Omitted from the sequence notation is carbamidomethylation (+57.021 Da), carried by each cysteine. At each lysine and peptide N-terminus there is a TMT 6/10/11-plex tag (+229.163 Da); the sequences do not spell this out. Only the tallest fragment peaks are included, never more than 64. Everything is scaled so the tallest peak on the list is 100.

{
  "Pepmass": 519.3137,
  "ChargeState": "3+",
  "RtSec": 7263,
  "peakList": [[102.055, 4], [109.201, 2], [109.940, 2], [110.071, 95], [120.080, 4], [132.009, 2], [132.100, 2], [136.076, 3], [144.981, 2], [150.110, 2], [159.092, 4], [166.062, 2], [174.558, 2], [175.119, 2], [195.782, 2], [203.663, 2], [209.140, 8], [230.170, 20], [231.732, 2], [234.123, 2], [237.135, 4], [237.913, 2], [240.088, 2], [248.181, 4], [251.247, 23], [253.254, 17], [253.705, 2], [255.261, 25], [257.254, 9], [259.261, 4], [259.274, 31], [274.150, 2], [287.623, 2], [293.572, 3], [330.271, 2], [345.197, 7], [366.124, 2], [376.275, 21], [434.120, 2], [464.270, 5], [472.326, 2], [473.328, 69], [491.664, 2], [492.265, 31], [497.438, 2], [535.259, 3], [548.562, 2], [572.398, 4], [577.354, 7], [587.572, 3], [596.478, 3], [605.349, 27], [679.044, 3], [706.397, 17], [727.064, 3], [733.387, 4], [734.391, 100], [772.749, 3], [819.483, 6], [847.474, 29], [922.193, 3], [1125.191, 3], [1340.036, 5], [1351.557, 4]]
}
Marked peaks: y1 at 376.275, y2 at 473.328, y3 at 572.398, b1 at 345.197, b2 at 492.265, b3 at 605.349, b4 at 734.391, b5 at 847.474, a2 at 464.270, a3 at 577.354, a4 at 706.397, a5 at 819.483, int HV-CO at 209.140, int HV at 237.135, Imm-E at 102.055, Imm-H at 110.071, Imm-F at 120.080, tag ion at 230.170
ID: DFIEIHVPK (0.99)
Modified residues: only the fixed ones
Formula: C68[13C]8H120N14[15N]2O18
Monoisotopic mass: 1554.9176 Da
Share of listed intensity explained: 69%
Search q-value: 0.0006
Observed mass: 1554.919 Da

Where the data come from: Sample: Mytilus galloprovincialis. Sample details: run type: fraction series; material: hemocytes; tmt mix: 5 control and 5 Vibrio splendidus infected pools; fraction: high pH fraction 5. Proteins were subjected to digestion with trypsin. The mass spectrometer was LTQ Orbitrap Elite.